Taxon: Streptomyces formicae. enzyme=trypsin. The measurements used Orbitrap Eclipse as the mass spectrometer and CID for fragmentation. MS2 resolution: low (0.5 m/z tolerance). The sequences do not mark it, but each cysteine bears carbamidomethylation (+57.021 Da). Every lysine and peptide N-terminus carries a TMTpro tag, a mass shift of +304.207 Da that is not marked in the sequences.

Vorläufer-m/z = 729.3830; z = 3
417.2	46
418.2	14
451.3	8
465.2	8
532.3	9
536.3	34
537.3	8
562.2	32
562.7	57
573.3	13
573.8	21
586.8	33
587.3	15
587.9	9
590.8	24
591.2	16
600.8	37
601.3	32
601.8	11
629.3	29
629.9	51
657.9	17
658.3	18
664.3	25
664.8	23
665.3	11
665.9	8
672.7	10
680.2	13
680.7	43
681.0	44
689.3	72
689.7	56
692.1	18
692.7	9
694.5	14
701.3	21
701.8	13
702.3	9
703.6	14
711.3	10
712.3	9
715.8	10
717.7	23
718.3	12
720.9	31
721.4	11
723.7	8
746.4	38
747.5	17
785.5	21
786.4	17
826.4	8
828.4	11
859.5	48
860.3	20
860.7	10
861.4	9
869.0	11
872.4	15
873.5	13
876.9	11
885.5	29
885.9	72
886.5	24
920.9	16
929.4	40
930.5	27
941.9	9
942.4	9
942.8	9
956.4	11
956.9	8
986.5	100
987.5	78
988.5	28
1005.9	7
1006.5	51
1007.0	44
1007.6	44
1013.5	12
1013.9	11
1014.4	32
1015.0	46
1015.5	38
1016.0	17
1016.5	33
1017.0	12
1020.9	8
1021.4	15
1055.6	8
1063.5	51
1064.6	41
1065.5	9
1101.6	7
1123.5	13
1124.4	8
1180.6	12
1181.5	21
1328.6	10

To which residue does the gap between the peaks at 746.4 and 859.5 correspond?
Gap of 113.1 observed, consistent with residue mass 113.1 for leucine or isoleucine (L/I).

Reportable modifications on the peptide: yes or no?
No, none.

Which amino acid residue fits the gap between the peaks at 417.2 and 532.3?
The spacing of 115.1 matches aspartate (D), whose residue mass is 115.0.

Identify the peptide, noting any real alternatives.
CAPLLFGHGGSGPVDLER
Confidence in the match: very strong
Other contenders: none close

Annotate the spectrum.
ion	m/z
y3	417.2
y3 13C	418.2
b1 or y9²⁺	465.2
y4	532.3
b2	536.3
b2 13C	537.3
y11²⁺	562.7
y12²⁺	590.8
b8²⁺	600.8
b9²⁺	629.3
b10²⁺	658.3
y13²⁺	664.3
b11²⁺	701.3
y6-NH3	711.3
y14²⁺	720.9
prec-H2O³⁺	723.7
b4	746.4
b4 13C	747.5
y7	785.5
y16²⁺	826.4
b14²⁺	828.4
b5	859.5
b5 13C	860.3
y8	872.4
b15²⁺	885.9
y9	929.4
y9 13C	930.5
b16²⁺	941.9
y10	986.5
y10 13C	987.5
b17²⁺	1007.0
b7	1063.5
b7 13C	1064.6
y11	1123.5
y11 13C	1124.4
y12	1180.6

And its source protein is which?
Protein acetyltransferase (KY5_7217, A0A291QLA6), residues 824 to 841.

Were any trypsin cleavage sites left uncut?
No, none.